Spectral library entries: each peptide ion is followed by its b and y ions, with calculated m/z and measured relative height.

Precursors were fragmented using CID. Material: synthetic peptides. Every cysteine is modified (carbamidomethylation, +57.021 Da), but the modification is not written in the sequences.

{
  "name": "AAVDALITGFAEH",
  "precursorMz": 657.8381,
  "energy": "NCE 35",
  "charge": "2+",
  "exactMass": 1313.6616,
  "mz": [242.150,285.119,356.156,357.177,428.214,503.225,537.267,541.298,560.246,586.801,622.320,661.294,755.430,774.378,812.451,887.462,958.499,959.520,1030.557,1073.526,1159.599,1172.595],
  "RelativeIntensity": [2,4,17,8,8,32,4,52,100,10,4,1,60,66,16,26,12,21,5,15,2,2],
  "assignment": ["b3","y2","y3","b4","b5","y4","y10²⁺","b6","y5","y11²⁺","y12²⁺","y6","b8","y7","b9","y8","y9","b10","b11","y10","b12","y11"]
}

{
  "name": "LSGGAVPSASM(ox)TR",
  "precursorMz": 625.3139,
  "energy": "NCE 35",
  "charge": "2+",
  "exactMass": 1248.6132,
  "mz": [383.182,386.203,468.234,485.272,510.234,525.256,668.303,740.394,765.356,864.424],
  "RelativeIntensity": [1,4,3,37,2,2,2,1,100,8],
  "assignment": ["y7²⁺","b5","y9²⁺","b6","y4","y11²⁺","y6","b9","y7","y8"]
}

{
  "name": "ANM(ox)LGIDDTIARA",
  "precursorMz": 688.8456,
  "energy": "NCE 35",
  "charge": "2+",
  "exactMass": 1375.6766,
  "mz": [246.156,317.193,333.123,430.277,446.207,503.228,522.788,531.325,596.306,616.312,644.322,646.352,653.327,731.339,761.379,846.366,874.463,931.484,947.414,1044.568,1060.498,1131.535,1191.604],
  "RelativeIntensity": [8,16,19,10,15,8,3,12,44,17,67,21,11,7,71,5,25,100,4,39,9,7,4],
  "assignment": ["y2","y3","b3","y4","b4","b5","y10²⁺","y5","y11²⁺","b6","b12²⁺","y6","y12²⁺","b7","y7","b8","y8","y9","b9","y10","b10","b11","y11"]
}

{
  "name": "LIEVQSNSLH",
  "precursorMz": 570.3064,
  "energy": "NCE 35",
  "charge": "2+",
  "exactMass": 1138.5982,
  "mz": [227.175,269.161,343.167,356.218,392.701,455.286,457.222,470.236,513.764,557.268,583.345,670.377,685.326,784.420,871.452,913.437,984.536],
  "RelativeIntensity": [32,2,5,31,1,22,13,16,16,39,9,7,45,46,3,100,9],
  "assignment": ["b2","y2","y6²⁺","b3","y7²⁺","b4","y8²⁺","y4","y9²⁺","y5","b5","b6","y6","b7","b8","y8","b9"]
}

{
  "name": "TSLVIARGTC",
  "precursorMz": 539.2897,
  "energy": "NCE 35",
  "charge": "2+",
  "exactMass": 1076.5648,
  "mz": [179.048,189.087,280.096,282.632,302.171,337.118,339.174,371.235,388.708,399.745,401.239,445.250,450.269,488.766,493.219,514.324,564.256,585.361,677.340,741.462,776.408,798.483,889.492,899.531],
  "RelativeIntensity": [13,3,3,1,18,16,2,2,2,1,41,18,4,3,30,23,62,9,100,33,40,5,12,35],
  "assignment": ["y1","b2","y2","y5²⁺","b3","y3","y6²⁺","b7²⁺","y7²⁺","b8²⁺","b4","y8²⁺","b9²⁺","y9²⁺","y4","b5","y5","b6","y6","b7","y7","b8","y8","b9"]
}

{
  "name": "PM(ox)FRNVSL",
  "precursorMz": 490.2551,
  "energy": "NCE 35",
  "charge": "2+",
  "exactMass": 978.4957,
  "mz": [219.134,245.095,318.202,331.658,381.192,392.164,424.708,432.245,441.729,548.265,588.346,662.308,735.415,761.376,848.408,882.450],
  "RelativeIntensity": [17,14,11,12,49,13,100,4,5,2,5,80,34,28,17,7],
  "assignment": ["y2","b2","y3","b5²⁺","b6²⁺","b3","b7²⁺","y4","y7²⁺","b4","y5","b5","y6","b6","b7","y7"]
}

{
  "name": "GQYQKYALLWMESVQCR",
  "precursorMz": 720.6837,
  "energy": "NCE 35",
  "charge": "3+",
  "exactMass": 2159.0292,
  "mz": [303.156,335.150,349.151,384.687,389.679,420.206,455.199,463.208,476.748,477.209,533.290,548.239,562.277,604.781,605.304,626.330,649.309,661.323,691.850,696.842,756.371,768.367,778.351,799.887,839.405,842.421,849.421,906.450,909.392,913.451,952.489,987.982,993.466,1052.011,1065.573,1095.471,1208.555,1251.652],
  "RelativeIntensity": [5,35,2,5,7,5,14,93,19,12,28,35,40,21,21,81,79,21,100,35,77,16,79,51,23,12,81,9,51,86,28,16,33,7,37,23,7,9],
  "assignment": ["b5²⁺","y2","b3","b6²⁺","y6²⁺","b7²⁺","y7²⁺","y3","b8²⁺","b4","b9²⁺","y8²⁺","y4","y9²⁺","b5","b10²⁺","y5","y10²⁺","b11²⁺","y11²⁺","b12²⁺","b6","y6","b13²⁺","b7","y13²⁺","b14²⁺","y14²⁺","y7","b15²⁺","b8","y15²⁺","b16²⁺","y16²⁺","b9","y8","y9","b10"]
}

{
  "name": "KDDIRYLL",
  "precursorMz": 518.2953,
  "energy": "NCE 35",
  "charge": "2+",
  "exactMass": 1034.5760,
  "mz": [244.129,245.186,314.674,359.156,396.734,408.249,452.748,454.248,472.240,564.350,628.341,677.434,791.405,792.461,904.489,907.488],
  "RelativeIntensity": [9,5,2,26,7,3,71,2,3,15,8,69,8,49,7,100],
  "assignment": ["b2","y2","b5²⁺","b3","y6²⁺","y3","b7²⁺","y7²⁺","b4","y4","b5","y5","b6","y6","b7","y7"]
}

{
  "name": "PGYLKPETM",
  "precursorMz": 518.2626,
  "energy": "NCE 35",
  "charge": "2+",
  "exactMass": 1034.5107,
  "mz": [150.058,155.081,251.106,318.145,328.692,359.694,380.149,393.213,431.229,441.225,443.737,477.201,559.324,605.296,656.377,718.380,785.419,881.444,886.467,938.465],
  "RelativeIntensity": [6,15,24,72,13,3,3,7,60,8,60,100,56,80,6,70,43,66,51,76],
  "assignment": ["y1","b2","y2","b3","b6²⁺","y6²⁺","y3","b7²⁺","b4","y7²⁺","b8²⁺","y4","b5","y5","b6","y6","b7","y7","b8","y8"]
}